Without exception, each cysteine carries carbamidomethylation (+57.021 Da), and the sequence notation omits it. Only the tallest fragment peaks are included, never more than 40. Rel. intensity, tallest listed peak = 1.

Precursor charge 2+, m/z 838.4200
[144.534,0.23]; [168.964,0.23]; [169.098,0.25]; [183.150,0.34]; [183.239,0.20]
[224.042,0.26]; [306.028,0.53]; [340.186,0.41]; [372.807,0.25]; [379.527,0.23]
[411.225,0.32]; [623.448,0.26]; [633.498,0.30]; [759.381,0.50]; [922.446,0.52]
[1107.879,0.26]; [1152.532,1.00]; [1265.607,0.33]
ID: APLEITEYPCVEVR - fairly high, 90%
Modifications: only the fixed ones | Elemental formula: C74H118N18O24S | Monoisotopic mass: 1674.8287 Da | Precursor mass error: -1.9 ppm | Bond coverage: 5 of 13 | Taxon: Homo sapiens | Stretches of unproven order: A1-P2, L3-E4, T6-E7, P9-R14
Explained peaks:
759.381,y6
922.446,y7
1152.532,y9
1265.607,y10
169.098,b2
411.225,b4
340.186,internal-PLE

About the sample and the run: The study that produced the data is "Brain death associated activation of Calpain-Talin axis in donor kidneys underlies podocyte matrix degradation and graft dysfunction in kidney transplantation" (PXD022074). Sample from Homo sapiens. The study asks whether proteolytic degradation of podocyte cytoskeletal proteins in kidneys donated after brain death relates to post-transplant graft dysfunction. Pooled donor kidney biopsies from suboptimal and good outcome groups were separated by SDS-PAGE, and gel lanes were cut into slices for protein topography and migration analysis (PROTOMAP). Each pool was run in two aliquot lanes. Experimental condition: run type: fraction series; material: kidney cortex biopsy, pooled; fraction: gel slice 01. Proteins were proteolysed with trypsin. MS/MS acquired on Q Exactive HF.